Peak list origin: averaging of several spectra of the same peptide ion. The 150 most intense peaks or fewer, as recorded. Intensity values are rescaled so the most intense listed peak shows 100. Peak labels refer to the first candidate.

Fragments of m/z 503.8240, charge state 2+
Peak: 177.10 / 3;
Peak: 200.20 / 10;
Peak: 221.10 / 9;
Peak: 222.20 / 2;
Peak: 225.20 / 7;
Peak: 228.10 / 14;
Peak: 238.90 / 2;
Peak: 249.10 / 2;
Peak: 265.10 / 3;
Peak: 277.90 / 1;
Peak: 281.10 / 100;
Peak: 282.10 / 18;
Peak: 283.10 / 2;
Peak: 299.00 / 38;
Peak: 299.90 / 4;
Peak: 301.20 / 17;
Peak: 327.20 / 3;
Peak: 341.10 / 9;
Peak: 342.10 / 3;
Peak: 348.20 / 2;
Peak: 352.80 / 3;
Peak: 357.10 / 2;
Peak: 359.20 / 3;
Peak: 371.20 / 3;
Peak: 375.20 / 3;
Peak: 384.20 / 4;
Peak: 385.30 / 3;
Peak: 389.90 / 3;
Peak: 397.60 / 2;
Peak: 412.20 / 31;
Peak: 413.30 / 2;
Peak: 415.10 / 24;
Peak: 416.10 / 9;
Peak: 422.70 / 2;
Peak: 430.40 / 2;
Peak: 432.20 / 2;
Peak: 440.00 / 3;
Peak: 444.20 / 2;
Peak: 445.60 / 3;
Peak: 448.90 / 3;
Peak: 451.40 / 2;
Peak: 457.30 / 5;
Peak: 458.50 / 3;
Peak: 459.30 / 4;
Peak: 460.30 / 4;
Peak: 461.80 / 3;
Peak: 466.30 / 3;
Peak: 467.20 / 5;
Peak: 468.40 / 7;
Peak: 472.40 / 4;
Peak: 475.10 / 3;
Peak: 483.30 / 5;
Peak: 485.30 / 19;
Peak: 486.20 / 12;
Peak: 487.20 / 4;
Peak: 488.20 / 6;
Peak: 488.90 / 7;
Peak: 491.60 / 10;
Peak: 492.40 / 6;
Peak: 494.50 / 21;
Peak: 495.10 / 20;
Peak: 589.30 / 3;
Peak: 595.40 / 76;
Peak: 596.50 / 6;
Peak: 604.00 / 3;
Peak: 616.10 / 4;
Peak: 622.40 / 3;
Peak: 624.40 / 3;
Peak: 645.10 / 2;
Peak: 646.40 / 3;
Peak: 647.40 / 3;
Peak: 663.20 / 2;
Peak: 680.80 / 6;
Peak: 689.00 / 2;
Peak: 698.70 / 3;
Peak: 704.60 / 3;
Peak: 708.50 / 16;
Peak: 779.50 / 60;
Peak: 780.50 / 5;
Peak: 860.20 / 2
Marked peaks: y5 = 595.40 | y6 = 708.50 | y7 = 779.50 | b2 = 228.10 | b3 = 299.00 | b4 = 412.20 | b3-H2O = 281.10 | b6-NH3 = 589.30 | a2 = 200.20 | prec-H2O++ = 495.10 | b4 isotope = 413.30 | y5 isotope = 596.50 | y7 isotope = 780.50
Best candidate: NIAIPPILR
Match confidence: very likely
Other candidates: none found
Modified residues: none
Formula: C47H83N13O11
Protein: GPI ethanolamine phosphate transferase 1 (its8, Q8WZK2)
Position in protein: 688-696
Stretches of unproven order: N1-I2, P5-R9

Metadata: The sample is from Schizosaccharomyces pombe. Peptides were fragmented with CID. The fragment scans are low resolution (about ±0.5 m/z).